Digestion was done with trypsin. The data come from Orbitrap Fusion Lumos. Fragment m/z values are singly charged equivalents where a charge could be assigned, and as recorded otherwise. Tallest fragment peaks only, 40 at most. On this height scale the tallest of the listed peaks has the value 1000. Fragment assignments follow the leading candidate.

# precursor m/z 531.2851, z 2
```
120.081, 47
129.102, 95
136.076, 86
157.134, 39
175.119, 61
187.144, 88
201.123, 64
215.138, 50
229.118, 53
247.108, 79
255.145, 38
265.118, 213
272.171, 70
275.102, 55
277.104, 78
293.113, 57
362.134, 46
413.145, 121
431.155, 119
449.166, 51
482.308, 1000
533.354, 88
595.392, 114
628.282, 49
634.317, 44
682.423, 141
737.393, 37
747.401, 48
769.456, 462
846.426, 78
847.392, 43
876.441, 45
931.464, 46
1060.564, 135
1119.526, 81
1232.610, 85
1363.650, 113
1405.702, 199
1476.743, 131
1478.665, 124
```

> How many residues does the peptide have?
Residue count: 9.

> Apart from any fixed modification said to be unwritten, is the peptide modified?
No modifications to list.

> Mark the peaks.
  175.12 y1 +R
  272.17 y2 +P
  482.31 y4 +PL
  595.39 y5 +L
  682.42 y6 +S
  769.46 y7 +S
  293.11 b2 +EY
  255.15 y2-NH3
  275.10 b2-H2O
  362.13 b3-H2O
  449.17 b4-H2O
  265.12 a2
  201.12 int. SL
  136.08 Imm-Y

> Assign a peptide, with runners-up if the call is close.
* EYSSLPLPR (confident)

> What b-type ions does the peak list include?
b2.